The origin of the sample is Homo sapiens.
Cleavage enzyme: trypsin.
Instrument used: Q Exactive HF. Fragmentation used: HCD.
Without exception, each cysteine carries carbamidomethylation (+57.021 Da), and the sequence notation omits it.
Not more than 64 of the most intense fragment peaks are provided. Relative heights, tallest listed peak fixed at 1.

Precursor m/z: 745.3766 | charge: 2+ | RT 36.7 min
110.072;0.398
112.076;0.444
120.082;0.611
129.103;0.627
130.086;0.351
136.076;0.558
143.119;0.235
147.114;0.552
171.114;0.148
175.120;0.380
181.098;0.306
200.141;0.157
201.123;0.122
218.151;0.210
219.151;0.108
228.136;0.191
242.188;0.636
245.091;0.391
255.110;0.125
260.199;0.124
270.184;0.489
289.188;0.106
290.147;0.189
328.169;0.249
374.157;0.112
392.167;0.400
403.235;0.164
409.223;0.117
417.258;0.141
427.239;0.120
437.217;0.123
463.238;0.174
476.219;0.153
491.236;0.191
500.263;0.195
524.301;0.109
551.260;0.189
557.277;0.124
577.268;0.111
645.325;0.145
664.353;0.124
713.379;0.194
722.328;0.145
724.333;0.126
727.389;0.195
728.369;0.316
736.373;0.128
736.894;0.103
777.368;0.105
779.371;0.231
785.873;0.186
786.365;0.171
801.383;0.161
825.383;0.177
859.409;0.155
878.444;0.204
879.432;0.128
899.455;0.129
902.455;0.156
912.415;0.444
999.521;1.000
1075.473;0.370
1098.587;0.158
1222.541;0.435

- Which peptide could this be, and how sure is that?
  1. M[Oxidation]PFVPTNYYTLK (90%)

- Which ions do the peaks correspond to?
  - 999.521: y8
- 242.188: y2-18
- 129.103: y1-18
- 120.082: immonium F
- 136.076: immonium Y
- 147.114: y1
- 392.167: b3
- 130.086: y1-17
- 181.098: b2-64
- 328.169: b3-64
- 500.263: y8^2+
- 713.379: precursor-64^2+
- 491.236: b4
- 463.238: a4
- 1098.587: y9
- 902.455: y7
- 476.219: int PTNY
- 736.373: precursor-18^2+
- 260.199: y2
- 427.239: b4-64
- 374.157: b3-18